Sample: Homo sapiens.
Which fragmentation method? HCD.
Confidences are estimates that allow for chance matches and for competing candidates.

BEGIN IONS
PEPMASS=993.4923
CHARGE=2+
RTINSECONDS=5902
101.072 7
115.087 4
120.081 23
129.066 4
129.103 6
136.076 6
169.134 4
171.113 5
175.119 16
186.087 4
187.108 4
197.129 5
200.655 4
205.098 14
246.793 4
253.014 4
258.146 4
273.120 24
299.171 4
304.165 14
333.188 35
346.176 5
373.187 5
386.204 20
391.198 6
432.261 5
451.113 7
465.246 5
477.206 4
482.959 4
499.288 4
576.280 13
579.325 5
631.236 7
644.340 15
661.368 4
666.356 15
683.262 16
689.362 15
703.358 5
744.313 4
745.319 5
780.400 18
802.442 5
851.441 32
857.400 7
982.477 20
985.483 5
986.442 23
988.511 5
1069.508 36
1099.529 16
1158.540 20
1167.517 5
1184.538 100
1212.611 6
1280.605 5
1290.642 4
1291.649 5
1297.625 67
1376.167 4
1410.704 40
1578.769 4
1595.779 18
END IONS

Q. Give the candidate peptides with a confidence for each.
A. FGVSGQLIDSMANSFVGTR
Confidence: 0.99

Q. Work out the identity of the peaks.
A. 175.119 -> y(1), 333.188 -> y(3), 432.261 -> y(4), 579.325 -> y(5), 666.356 -> y(6), 780.400 -> y(7), 851.441 -> y(8), 982.477 -> y(9), 1069.508 -> y(10), 1184.538 -> y(11), 1297.625 -> y(12), 1410.704 -> y(13), 1595.779 -> y(15), 205.098 -> b(2), 304.165 -> b(3), 391.198 -> b(4), 576.280 -> b(6), 689.362 -> b(7), 802.442 -> b(8), 1167.517 -> y(11)-NH3, 1280.605 -> y(12)-NH3, 1578.769 -> y(15)-NH3, 373.187 -> b(4)-H2O, 661.368 -> a(7), 186.087 -> int GQ, 187.108 -> int VS, 258.146 -> int VGT, 273.120 -> int SGQ, 299.171 -> int GQL, 386.204 -> int SGQL, 101.072 -> Imm-Q, 120.081 -> Imm-F

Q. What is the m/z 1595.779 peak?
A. The ion observed at m/z 1595.779 is y(15). It represents the last 15 residues (GQLIDSMANSFVGTR), charge 1+.

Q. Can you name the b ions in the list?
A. b2, b3, b4, b6, b7 and b8.

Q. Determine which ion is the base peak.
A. m/z 1184.538 represents y(11), namely the last 11 residues (DSMANSFVGTR), charge 1+.